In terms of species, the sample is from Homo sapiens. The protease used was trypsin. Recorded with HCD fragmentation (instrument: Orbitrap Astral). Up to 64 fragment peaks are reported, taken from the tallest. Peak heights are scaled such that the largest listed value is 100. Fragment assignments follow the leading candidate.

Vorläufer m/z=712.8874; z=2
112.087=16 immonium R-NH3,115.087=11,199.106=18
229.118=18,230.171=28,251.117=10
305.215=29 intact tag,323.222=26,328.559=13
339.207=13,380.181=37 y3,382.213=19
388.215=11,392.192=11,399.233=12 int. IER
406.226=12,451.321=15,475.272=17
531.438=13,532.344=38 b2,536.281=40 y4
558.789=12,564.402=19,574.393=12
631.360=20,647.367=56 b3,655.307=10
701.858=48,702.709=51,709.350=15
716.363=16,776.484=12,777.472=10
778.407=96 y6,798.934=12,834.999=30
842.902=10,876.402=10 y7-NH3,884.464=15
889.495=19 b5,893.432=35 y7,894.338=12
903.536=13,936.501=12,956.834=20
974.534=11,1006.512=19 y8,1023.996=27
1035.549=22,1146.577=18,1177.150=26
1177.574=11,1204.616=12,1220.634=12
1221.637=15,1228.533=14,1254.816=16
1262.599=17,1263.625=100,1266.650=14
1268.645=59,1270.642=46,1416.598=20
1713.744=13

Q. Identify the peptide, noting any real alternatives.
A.
* [TMTpro]-NLDIERPTY	0.95

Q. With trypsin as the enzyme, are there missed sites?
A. The peptide contains none.

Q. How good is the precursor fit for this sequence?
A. Theoretical m/z = 712.8889, thus error = -2.1 ppm.

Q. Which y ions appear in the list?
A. y3, y4, y6, y7 and y8.